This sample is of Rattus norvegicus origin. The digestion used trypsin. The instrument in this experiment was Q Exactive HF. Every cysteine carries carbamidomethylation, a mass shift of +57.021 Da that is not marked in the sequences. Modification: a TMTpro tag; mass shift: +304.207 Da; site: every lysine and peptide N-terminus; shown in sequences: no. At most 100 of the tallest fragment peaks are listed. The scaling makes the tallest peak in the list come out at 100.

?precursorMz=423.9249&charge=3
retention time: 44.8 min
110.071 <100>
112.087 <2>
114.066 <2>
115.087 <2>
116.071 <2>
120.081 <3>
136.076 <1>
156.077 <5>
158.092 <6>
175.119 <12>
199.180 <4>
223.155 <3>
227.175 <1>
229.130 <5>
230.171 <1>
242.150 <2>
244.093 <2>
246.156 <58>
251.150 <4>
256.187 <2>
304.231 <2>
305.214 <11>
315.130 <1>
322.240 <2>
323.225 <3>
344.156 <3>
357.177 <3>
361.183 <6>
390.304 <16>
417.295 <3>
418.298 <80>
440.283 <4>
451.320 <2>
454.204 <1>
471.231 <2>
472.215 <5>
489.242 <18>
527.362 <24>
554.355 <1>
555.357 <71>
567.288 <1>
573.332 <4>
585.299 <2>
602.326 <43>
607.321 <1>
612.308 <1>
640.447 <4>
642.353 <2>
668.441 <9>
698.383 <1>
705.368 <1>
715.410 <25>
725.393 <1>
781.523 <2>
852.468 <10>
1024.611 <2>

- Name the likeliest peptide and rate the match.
  LHLLQDAR
Estimated probability: 99%

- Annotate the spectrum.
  {"Imm-H": 110.071, "b1": 418.298, "b2": 555.357, "y2": 246.156, "y5": 602.326, "y6": 715.410, "a2": 527.362, "y4": 489.242, "a1": 390.304, "y1": 175.119, "whole tag": 305.214, "y7": 852.468, "b3": 668.441, "y3": 361.183, "y1-NH3": 158.092, "y4-NH3": 472.215, "y2-NH3": 229.130, "a3": 640.447, "internal-LL-CO": 199.180, "internal-HL": 251.150, "internal-HL-CO": 223.155, "y3-NH3": 344.156, "internal-LQD": 357.177, "internal-QD": 244.093, "y5-NH3": 585.299, "internal-LQ": 242.150, "Imm-R-NH3": 112.087, "b6": 1024.611, "b4": 781.523, "y4-H2O": 471.231, "y6-NH3": 698.383, "internal-QDA": 315.130, "internal-LL": 227.175}

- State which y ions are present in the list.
  y1, y2, y3, y4, y5, y6 and y7.

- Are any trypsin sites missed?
  The peptide contains none.